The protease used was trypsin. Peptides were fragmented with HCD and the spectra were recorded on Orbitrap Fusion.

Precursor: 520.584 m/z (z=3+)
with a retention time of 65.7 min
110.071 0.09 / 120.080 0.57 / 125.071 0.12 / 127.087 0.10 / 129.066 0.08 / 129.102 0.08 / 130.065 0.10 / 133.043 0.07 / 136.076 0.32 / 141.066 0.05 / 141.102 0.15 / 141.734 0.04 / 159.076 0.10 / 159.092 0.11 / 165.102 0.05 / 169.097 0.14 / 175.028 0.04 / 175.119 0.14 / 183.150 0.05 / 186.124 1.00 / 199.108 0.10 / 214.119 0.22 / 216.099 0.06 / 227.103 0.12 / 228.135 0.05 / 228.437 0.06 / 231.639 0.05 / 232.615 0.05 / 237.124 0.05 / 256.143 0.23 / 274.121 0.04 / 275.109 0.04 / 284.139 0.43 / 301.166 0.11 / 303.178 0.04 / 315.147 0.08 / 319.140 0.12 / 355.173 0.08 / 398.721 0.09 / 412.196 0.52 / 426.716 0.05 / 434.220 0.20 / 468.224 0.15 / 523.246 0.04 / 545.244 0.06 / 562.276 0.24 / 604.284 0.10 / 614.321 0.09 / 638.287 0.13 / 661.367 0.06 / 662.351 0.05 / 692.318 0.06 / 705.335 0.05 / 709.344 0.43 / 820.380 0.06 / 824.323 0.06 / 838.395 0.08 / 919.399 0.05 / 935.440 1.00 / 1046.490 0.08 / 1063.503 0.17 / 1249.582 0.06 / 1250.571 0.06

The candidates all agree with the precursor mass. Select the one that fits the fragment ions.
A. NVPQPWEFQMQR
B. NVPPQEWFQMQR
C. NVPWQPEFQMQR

Choice C (NVPWQPEFQMQR).

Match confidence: 99%
Peak assignments: 935.44 (y7), 186.12 (a2), 120.08 (imm F), 412.20 (internal PWQ), 709.34 (y5), 284.14 (internal PW), 562.28 (y4), 256.14 (internal PW-CO), 214.12 (b2), 434.22 (y3), 1063.50 (y8), 468.22 (y7++), 175.12 (y1), 227.10 (internal PE), 159.09 (imm W), 199.11 (internal PE-CO), 838.40 (y6), 355.17 (y5++), 315.15 (internal WQ), 820.38 (y6-H2O), 545.24 (y4-NH3), 1249.58 (y9), 692.32 (y5-NH3), 705.34 (b6-NH3), 523.25 (y8-H2O++), 303.18 (y2)